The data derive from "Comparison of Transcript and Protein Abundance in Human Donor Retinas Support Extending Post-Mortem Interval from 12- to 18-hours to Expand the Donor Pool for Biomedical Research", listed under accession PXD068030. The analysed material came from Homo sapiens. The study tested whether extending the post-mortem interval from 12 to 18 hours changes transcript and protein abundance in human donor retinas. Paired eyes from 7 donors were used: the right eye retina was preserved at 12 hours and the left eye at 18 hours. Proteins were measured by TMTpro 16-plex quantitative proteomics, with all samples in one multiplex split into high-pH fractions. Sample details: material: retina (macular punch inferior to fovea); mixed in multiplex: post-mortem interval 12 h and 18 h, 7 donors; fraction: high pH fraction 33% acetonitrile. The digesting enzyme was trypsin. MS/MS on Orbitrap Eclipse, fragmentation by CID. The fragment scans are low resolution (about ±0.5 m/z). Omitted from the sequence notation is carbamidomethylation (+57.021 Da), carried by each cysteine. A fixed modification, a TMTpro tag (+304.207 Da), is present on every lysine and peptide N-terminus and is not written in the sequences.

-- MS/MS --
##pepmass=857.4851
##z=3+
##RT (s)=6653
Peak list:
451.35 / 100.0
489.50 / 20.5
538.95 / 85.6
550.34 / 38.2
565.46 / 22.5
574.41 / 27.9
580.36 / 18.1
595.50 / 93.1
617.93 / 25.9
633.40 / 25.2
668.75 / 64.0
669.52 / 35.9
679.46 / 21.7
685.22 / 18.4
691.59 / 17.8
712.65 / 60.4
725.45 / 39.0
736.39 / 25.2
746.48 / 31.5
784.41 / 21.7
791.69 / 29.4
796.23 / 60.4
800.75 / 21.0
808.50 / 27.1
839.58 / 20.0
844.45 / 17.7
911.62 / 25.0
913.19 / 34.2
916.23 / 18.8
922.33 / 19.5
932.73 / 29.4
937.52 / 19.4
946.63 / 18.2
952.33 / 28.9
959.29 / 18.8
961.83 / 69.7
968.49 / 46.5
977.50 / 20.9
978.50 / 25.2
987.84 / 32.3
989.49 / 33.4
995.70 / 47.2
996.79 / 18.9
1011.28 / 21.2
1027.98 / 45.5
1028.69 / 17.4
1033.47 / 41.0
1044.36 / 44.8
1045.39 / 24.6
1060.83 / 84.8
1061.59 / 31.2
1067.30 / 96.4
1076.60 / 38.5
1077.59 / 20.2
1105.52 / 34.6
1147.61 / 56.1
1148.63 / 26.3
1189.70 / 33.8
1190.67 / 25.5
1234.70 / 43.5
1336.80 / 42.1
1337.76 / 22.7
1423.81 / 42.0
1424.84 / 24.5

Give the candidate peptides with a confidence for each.
- CSALLQVIFSPLEEEVK - 0.99

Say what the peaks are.
451.35  y(1)
550.34  y(2)
574.41  y(7)(2+)
595.50  b(8)(2+)
617.93  y(8)(2+)
668.75  b(9)(2+)
679.46  y(3)
691.59  y(9)(2+)
712.65  b(10)(2+)
736.39  b(4)
808.50  y(4)
937.52  y(5)
946.63  b(14)(2+)
977.50  b(6)
1011.28  b(15)(2+)
1060.83  b(16)(2+)
1076.60  b(7)
1077.59  b(7) iso1
1147.61  y(7)
1148.63  y(7) iso1
1189.70  b(8)
1190.67  b(8) iso1
1234.70  y(8)
1336.80  b(9)
1337.76  b(9) iso1
1423.81  b(10)
1424.84  b(10) iso1

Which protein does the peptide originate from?
Guanylate-binding protein 1 (GBP1, P32455), residues 407 to 423; the same sequence is also encoded elsewhere (other genes: 1).